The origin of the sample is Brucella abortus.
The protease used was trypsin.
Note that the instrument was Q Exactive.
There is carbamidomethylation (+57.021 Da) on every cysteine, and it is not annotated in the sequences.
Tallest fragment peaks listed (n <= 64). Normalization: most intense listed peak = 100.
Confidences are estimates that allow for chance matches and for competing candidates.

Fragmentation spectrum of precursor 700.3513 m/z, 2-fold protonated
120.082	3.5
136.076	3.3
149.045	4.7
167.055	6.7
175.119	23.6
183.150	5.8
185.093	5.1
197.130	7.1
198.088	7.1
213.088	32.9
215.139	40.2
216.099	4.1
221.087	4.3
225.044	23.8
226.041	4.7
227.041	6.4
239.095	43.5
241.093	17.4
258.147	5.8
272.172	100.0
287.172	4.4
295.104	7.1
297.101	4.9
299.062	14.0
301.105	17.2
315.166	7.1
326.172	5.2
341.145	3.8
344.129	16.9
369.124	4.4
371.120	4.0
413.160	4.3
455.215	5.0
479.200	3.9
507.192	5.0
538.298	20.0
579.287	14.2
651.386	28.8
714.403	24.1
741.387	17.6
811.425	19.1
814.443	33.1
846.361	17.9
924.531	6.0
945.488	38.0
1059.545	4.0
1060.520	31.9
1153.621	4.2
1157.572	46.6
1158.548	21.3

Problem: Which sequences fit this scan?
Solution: EIPDMYLYTVR
Estimated probability: 0.99

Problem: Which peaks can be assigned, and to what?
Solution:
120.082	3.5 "n/a"
136.076	3.3 "immonium Y"
149.045	4.7 "n/a"
167.055	6.7 "n/a"
175.119	23.6 "y1"
183.150	5.8 "n/a"
185.093	5.1 "n/a"
197.130	7.1 "n/a"
198.088	7.1 "n/a"
213.088	32.9 "n/a"
215.139	40.2 "a2"
216.099	4.1 "n/a"
221.087	4.3 "n/a"
225.044	23.8 "n/a"
226.041	4.7 "n/a"
227.041	6.4 "n/a"
239.095	43.5 "n/a"
241.093	17.4 "n/a"
258.147	5.8 "n/a"
272.172	100.0 "n/a"
287.172	4.4 "n/a"
295.104	7.1 "n/a"
297.101	4.9 "n/a"
299.062	14.0 "n/a"
301.105	17.2 "n/a"
315.166	7.1 "n/a"
326.172	5.2 "int(IPD)"
341.145	3.8 "n/a"
344.129	16.9 "int(PDM)"
369.124	4.4 "n/a"
371.120	4.0 "n/a"
413.160	4.3 "n/a"
455.215	5.0 "b4"
479.200	3.9 "n/a"
507.192	5.0 "int(PDMY)"
538.298	20.0 "y4"
579.287	14.2 "y9 2+"
651.386	28.8 "y5"
714.403	24.1 "n/a"
741.387	17.6 "n/a"
811.425	19.1 "n/a"
814.443	33.1 "y6"
846.361	17.9 "n/a"
924.531	6.0 "n/a"
945.488	38.0 "y7"
1059.545	4.0 "n/a"
1060.520	31.9 "y8"
1153.621	4.2 "n/a"
1157.572	46.6 "y9"
1158.548	21.3 "n/a"

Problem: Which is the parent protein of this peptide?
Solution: histidine kinase (ntrY, Q57D22), residues 274 to 284.

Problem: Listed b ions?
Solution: b4.

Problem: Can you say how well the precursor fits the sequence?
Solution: Calculation gives m/z 700.3499, hence an error of +1.9 ppm.

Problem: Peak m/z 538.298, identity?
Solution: m/z 538.298 is y4: the last 4 residues (YTVR), charge 1+.